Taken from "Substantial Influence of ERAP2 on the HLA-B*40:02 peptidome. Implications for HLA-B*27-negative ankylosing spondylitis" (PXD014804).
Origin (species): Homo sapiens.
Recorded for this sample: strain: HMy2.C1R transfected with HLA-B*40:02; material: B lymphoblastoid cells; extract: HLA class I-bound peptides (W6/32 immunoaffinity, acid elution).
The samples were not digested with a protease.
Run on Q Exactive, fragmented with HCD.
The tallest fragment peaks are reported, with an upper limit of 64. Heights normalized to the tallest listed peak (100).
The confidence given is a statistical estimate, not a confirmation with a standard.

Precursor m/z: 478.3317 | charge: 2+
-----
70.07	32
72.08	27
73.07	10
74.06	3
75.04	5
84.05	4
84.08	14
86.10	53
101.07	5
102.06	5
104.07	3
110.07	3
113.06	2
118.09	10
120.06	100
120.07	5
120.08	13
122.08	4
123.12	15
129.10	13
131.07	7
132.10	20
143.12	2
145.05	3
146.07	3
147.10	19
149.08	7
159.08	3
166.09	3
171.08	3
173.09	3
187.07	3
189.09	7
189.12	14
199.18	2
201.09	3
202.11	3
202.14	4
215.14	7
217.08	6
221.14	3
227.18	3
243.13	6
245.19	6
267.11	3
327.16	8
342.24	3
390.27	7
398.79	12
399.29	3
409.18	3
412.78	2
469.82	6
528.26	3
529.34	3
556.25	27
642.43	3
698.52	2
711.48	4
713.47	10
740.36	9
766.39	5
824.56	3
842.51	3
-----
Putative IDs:
1. KELIKVLI	30%
2. KEVKLLLL	10%
3. KLKDLILL	10%
Precursor neutral mass: 954.649 Da
Ion assignments (first sequence): 72.08 -> immonium V, 84.05 -> immonium E-H2O, 84.08 -> immonium K-NH3, 86.10 -> immonium L/I, 102.06 -> immonium E, 132.10 -> y1, 227.18 -> y2-H2O, 245.19 -> y2, 412.78 -> b7++, 469.82 -> prec-NH3++, 698.52 -> y6, 711.48 -> b6, 824.56 -> b7